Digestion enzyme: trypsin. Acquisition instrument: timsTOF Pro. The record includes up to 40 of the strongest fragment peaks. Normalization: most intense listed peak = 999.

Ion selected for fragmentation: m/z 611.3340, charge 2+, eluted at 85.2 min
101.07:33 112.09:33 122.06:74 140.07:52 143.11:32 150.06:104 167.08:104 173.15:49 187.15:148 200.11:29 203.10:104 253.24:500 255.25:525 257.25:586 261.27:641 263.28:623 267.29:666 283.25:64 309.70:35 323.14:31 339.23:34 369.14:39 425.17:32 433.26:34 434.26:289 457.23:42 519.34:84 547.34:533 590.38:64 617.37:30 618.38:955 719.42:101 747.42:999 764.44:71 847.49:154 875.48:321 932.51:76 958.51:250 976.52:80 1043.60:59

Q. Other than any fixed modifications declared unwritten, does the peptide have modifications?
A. Affirmative: a TMTpro tag on the N-terminus.

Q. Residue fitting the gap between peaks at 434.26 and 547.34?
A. Spacing 113.08 -> leucine or isoleucine (L/I), residue mass 113.08.

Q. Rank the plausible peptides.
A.
#1 [+304.2071]-ELAEQTLN - almost certain

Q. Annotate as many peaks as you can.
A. {"101.07": "immonium Q", "434.26": "b1", "519.34": "a2", "547.34": "b2", "590.38": "a3", "618.38": "b3", "719.42": "a4", "747.42": "b4", "847.49": "a5", "875.48": "b5", "958.51": "b6-18", "976.52": "b6"}

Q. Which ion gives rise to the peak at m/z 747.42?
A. m/z 747.42 represents b4, namely the first 4 residues (ELAE), charge 1+.

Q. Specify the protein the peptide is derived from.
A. ATP-dependent RNA helicase (Ddx1, A0A8C2M6G7), residues 297 to 304; it is shared, with other genes numbering 1.

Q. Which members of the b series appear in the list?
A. b1, b2, b3, b4, b5 and b6.

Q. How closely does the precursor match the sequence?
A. Calc. m/z 611.3359, error -3.2 ppm.